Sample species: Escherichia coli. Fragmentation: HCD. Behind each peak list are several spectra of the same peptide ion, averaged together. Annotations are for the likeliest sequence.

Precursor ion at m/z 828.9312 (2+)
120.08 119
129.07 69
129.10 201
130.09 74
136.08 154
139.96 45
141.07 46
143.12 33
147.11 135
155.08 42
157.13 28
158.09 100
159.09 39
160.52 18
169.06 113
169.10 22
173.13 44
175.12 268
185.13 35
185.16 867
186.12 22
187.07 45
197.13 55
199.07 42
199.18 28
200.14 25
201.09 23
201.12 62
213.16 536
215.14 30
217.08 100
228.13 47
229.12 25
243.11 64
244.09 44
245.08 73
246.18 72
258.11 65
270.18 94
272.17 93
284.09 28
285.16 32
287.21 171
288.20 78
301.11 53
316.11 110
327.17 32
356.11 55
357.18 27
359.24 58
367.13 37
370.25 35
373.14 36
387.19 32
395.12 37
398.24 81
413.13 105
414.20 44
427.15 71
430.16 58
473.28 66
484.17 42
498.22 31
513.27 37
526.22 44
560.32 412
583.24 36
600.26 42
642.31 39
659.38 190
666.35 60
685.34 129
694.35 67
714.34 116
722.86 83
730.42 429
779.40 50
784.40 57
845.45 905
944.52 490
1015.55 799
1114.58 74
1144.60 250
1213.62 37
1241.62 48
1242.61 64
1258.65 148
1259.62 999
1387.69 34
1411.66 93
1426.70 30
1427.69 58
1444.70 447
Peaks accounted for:
175.12	y(1) +R
288.20	y(2) +I
359.24	y(3) +A
473.28	y(4) +N
560.32	y(5) +S
659.38	y(6) +V
730.42	y(7) +A
845.45	y(8) +D
944.52	y(9) +V
1015.55	y(10) +A
1144.60	y(11) +E
1259.62	y(12) +N(+0.98)
1387.69	y(13) +Q
694.35	y(13) 2+
1444.70	y(14) +G
722.86	y(14) 2+
779.40	y(15) 2+ +I
213.16	b(2) +VI
270.18	b(3) +G
398.24	b(4) +Q
513.27	b(5) +N(+0.98)
642.31	b(6) +E
158.09	y(1)-NH3
1241.62	y(12)-H2O
1242.61	y(12)-NH3
685.34	y(13)-H2O 2+
1426.70	y(14)-H2O
1427.69	y(14)-NH3
714.34	y(14)-NH3 2+
185.16	a(2)
370.25	a(4)
157.13	internal AI-CO
185.13	internal AI
187.07	internal DA
201.09	internal EA
217.08	internal N(+0.98)E-CO
244.09	internal QN(+0.98)
245.08	internal N(+0.98)E
301.11	internal GQN(+0.98)
316.11	internal N(+0.98)EA
357.18	internal AVDA
373.14	internal QN(+0.98)E
414.20	internal IGQN(+0.98)
430.16	internal GQN(+0.98)E
Top candidate: VIGQN(+0.98)EAVDAVSNAIR - 99%
Calculated mass: 1655.8479 Da
Share of listed intensity explained: 74%
Protein match: Chaperone protein ClpB (clpB, P63284)
Order not fixed by the main ion series: none